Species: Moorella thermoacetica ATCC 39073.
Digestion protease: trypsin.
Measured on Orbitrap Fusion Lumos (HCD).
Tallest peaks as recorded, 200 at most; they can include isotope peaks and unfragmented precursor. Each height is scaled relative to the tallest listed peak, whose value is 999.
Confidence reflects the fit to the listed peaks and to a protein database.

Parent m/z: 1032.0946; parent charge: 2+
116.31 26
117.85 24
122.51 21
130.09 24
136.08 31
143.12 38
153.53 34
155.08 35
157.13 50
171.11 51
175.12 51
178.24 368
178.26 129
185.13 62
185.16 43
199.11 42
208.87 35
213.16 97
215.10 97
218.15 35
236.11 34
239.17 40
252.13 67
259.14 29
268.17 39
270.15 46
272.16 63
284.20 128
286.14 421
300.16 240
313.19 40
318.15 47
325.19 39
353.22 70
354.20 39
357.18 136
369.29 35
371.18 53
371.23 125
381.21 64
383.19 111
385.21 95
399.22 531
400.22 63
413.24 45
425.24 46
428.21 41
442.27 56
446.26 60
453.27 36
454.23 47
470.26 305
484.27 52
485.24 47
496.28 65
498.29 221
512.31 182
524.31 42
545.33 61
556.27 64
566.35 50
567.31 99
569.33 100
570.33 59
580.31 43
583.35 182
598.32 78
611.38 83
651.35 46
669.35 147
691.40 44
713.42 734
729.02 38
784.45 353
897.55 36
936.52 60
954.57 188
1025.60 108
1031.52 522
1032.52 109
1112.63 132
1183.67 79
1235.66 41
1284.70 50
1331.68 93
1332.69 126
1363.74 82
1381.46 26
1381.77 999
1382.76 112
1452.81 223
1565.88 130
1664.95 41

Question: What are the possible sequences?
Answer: VDAIVLAPTASAGIAPAVDLAK
Estimated confidence: 99%

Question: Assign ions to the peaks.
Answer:
130.09 y1-NH3+
143.12 int(GI-CO)
157.13 int(AI-CO)
171.11 int(GI)
185.13 int(AI)
185.16 int(IV-CO)
199.11 int(PT)
213.16 int(IV)
215.10 b2+
218.15 y2+
252.13 int(APT-H2O)
268.17 int(PAV)
270.15 int(APT)
284.20 int(AIV)
286.14 b3+
300.16 int(DAI)
353.22 int(IAPA)
357.18 int(PTAS)
371.23 a4+
381.21 b4-H2O+
383.19 int(PAVD)
399.22 b4+
428.21 int(PTASA)
446.26 y4+
485.24 int(PTASAG)
496.28 int(PAVDL)
498.29 b5+
545.33 y5+
567.31 int(PAVDLA)
611.38 b6+
691.40 y15++
713.42 y7+
784.45 y8+
897.55 y9+
954.57 y10+
1025.60 y11+
1112.63 y12+
1183.67 y13+
1284.70 y14+
1363.74 y15-H2O+
1381.77 y15+
1382.76 y15+ 13C
1452.81 y16+
1565.88 y17+
1664.95 y18+

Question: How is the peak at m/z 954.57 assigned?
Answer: Peak m/z 954.57 -> y10+: the last 10 residues (GIAPAVDLAK), charge 1+.